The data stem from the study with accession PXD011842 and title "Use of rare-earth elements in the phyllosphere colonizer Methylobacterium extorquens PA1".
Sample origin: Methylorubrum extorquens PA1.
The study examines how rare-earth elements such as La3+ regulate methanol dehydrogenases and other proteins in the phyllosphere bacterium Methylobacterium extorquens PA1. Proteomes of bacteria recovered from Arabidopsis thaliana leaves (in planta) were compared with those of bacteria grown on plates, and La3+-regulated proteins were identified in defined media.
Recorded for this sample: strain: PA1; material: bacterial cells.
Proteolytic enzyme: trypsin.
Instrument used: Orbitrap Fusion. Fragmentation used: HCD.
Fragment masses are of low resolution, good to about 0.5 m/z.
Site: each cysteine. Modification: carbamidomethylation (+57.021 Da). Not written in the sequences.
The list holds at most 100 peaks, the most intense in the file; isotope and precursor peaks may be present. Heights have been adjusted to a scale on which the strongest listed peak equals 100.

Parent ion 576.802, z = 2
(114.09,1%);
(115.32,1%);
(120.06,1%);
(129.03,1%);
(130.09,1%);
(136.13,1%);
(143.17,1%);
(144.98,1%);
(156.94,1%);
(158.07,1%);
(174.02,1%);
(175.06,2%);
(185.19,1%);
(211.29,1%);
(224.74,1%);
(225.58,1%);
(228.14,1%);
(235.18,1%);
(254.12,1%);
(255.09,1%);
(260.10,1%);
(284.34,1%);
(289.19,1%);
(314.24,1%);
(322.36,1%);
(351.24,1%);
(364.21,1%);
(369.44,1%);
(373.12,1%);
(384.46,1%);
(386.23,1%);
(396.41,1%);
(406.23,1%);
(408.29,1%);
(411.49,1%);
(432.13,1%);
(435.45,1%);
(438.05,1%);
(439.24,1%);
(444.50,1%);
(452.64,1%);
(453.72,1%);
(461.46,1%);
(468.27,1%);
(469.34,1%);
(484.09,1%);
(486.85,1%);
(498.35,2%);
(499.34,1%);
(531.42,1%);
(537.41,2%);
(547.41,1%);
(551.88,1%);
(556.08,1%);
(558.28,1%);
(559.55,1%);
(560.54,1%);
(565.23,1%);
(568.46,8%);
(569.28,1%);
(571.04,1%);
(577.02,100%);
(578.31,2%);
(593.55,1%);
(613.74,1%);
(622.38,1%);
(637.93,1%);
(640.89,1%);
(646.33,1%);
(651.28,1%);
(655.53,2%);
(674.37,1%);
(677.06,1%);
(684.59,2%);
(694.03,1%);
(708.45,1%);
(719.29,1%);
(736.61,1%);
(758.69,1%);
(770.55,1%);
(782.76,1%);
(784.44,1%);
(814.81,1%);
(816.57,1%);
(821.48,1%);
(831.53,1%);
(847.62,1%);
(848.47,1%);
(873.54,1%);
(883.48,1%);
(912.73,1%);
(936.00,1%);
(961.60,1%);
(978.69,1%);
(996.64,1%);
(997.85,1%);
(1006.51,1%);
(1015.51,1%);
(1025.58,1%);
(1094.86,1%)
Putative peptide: RLVEWYMR, very high, 99%
Modified residues: none
Backbone bonds with an ion: 7 of 7
Organism: Methylorubrum extorquens
Precursor neutral mass: 1151.589 Da
Order not fixed by the main ion series: none
Peak labels: Imm-Y 136.13 | y1 175.06 | y2-NH3 289.19 | b3-H2O 351.24 | b3 369.44 | b4 498.35 | b4 13C 499.34 | y4 655.53 | b5 684.59 | y5 784.44 | b6 847.62 | b6 13C 848.47 | y6 883.48 | b7-NH3 961.60 | b7 978.69 | y7 996.64